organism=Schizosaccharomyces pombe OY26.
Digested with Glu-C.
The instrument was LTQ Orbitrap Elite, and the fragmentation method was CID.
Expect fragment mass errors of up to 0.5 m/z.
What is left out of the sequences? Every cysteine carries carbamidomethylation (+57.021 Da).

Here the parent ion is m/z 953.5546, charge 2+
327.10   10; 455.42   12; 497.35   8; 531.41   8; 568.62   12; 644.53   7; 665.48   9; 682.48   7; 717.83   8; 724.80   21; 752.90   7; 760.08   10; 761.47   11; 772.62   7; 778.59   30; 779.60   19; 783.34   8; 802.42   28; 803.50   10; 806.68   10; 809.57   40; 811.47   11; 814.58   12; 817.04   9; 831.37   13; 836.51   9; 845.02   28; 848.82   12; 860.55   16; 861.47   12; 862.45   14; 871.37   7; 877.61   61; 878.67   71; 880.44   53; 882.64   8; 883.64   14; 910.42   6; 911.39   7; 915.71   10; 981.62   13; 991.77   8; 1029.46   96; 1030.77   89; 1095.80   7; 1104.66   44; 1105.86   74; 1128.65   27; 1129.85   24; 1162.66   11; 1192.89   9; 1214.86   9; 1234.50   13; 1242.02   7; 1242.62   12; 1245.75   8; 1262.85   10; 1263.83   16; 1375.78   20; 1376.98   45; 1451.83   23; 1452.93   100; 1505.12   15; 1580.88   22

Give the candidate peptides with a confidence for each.
#1 NVLQPLLVNISAIQLAAE	high

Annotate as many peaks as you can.
327.10,b3
531.41,y5
644.53,y6
665.48,b6
761.47,b7-NH3
778.59,b7
779.60,b7 13C
802.42,y8
803.50,y8 13C
860.55,b8-NH3
861.47,b8-NH3 13C
877.61,b8
1029.46,y10
1104.66,b10
1128.65,y11
1129.85,y11 13C
1245.75,b12-NH3
1262.85,b12
1375.78,b13
1451.83,y14

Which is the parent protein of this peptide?
T-complex protein 1 subunit delta (cct4, P50999), residues 495 to 512.

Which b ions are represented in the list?
b3, b6, b7, b8, b10, b12 and b13.